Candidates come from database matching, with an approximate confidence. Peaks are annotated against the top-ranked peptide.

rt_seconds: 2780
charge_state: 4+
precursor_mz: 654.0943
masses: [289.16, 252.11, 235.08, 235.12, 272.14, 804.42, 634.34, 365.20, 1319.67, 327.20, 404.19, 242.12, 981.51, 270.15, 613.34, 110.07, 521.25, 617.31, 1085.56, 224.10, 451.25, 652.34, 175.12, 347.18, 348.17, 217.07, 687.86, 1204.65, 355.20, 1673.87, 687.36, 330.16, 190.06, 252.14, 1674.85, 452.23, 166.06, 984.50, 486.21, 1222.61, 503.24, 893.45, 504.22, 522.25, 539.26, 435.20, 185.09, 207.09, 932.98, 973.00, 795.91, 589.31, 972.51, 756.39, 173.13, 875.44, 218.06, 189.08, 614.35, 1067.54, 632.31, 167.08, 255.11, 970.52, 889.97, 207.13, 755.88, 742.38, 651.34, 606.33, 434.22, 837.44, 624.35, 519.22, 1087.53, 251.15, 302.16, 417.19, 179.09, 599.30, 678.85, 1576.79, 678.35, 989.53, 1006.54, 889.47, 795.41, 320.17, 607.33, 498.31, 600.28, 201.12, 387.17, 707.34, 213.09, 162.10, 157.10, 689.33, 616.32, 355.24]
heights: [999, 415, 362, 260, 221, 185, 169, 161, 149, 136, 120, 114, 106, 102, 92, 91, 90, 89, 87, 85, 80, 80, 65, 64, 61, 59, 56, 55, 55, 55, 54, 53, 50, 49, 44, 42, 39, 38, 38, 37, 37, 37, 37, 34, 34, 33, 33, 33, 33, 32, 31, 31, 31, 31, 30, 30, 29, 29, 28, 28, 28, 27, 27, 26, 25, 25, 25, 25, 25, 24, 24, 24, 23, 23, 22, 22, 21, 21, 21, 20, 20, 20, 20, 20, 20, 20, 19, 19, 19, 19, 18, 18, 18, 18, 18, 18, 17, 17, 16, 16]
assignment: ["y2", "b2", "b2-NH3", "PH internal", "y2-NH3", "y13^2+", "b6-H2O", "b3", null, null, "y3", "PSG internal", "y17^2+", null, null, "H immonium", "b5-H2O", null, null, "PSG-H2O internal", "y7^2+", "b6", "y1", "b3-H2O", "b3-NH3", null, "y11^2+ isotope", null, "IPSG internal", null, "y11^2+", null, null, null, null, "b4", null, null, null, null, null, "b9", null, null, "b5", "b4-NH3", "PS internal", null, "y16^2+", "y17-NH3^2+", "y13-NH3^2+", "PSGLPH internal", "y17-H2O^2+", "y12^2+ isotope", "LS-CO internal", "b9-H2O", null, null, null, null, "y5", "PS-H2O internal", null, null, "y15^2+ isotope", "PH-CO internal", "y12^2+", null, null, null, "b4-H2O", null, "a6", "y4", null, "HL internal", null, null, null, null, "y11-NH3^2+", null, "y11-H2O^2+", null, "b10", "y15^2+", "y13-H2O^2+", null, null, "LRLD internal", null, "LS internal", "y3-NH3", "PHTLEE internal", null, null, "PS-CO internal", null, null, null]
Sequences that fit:
* NHLSSIPSGLPHTLEELRLDDNR (confidence 0.99)
Precursor error: +6.7 ppm
Cleavages seen: 17 of 22
From protein: Leucine-rich repeat transmembrane protein FLRT1 (FLRT1, Q9NZU1)
Location: 187-209
Organism: Homo sapiens
Neutral mass: 2612.348 Da
Order taken from the database: N1-H2, T13-E16, L17-R18

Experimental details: The biological source of the sample is Homo sapiens. The proteins had been digested by trypsin. The fragmentation method was HCD.